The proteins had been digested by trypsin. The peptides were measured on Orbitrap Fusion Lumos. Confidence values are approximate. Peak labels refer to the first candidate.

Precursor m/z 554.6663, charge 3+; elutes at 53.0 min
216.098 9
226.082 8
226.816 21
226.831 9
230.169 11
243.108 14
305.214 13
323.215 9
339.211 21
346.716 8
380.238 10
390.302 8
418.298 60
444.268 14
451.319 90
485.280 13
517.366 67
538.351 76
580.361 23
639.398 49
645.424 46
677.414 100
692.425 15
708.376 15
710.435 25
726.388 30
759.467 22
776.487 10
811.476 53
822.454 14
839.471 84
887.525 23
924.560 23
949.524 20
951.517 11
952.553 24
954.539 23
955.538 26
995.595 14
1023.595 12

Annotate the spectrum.
- 451.319: y1 +K[TMTpro]
- 538.351: y2 +S
- 639.398: y3 +T
- 710.435: y4 +A
- 216.098: b2 +NT
- 485.280: b4 +IR
- 726.388: b7 +PGS
- 839.471: b8 +L
- 952.553: b9 +L
- 1023.595: b10 +A
- 692.425: y4-H2O
- 346.716: y4-H2O++
- 708.376: b7-H2O
- 811.476: a8
- 924.560: a9
- 995.595: a10
- 305.214: whole tag

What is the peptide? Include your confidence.
  NTIRPGSLLATSK[TMTpro] [almost certain]

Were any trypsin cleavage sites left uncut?
No site was missed.

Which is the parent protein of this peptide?
Uncharacterized protein (Bd2744, Q6MJM8), residues 144 to 156.

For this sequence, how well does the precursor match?
The expected m/z is 554.6672, making the error -1.6 ppm.